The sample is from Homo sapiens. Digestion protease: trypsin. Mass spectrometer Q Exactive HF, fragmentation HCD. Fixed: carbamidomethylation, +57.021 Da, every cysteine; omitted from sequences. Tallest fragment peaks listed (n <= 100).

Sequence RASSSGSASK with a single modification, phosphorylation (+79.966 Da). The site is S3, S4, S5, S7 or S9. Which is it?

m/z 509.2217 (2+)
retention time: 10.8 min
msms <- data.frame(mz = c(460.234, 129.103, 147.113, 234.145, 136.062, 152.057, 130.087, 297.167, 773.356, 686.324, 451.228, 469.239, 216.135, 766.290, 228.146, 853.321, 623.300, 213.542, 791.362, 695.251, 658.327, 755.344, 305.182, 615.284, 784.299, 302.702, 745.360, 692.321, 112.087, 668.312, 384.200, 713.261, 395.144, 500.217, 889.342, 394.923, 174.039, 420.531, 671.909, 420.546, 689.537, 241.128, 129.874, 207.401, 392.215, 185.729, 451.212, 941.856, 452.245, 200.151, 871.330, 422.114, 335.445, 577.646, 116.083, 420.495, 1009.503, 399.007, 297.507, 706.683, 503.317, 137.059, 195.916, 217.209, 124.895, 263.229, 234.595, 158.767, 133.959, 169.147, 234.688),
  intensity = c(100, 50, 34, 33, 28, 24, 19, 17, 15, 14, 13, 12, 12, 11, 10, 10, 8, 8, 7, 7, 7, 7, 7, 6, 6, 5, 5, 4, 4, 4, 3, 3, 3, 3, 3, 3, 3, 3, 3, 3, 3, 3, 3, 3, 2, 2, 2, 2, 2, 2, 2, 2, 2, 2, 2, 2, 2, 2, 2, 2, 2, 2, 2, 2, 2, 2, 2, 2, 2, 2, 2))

S3 carries the modification: RAS(+79.97)SSGSASK. A fit to b3 at 395.144 and y7 at 623.300 is obtained with S3 and not with S4. On the basis of b3 at 395.144 and y7 at 623.300, the site that fits is S3, not S5. Judged by y4 at 392.215, b3 at 395.144 and y7 at 623.300, the fit is to S3 and not to S7.

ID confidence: 0.99
Peaks accounted for: y1 at 147.113, y2 at 234.145, y3 at 305.182, y4 at 392.215, y7 at 623.300, b2 at 228.146, b3 at 395.144, b7 at 713.261, b8 at 784.299, b9 at 871.330, y1-H2O at 129.103, y1-NH3 at 130.087, y2-H2O at 216.135, y8-H3PO4 at 692.321, b3-H3PO4 at 297.167, b4-H3PO4 at 384.200, b7-H3PO4 at 615.284, b7-H2O at 695.251, b8-H3PO4 at 686.324, b8-H2O at 766.290, b9-H3PO4 at 773.356, b9-H2O at 853.321, a2 at 200.151, precursor-H3PO4++ at 460.234, precursor-H2O++ at 500.217, immonium R-NH3 at 112.087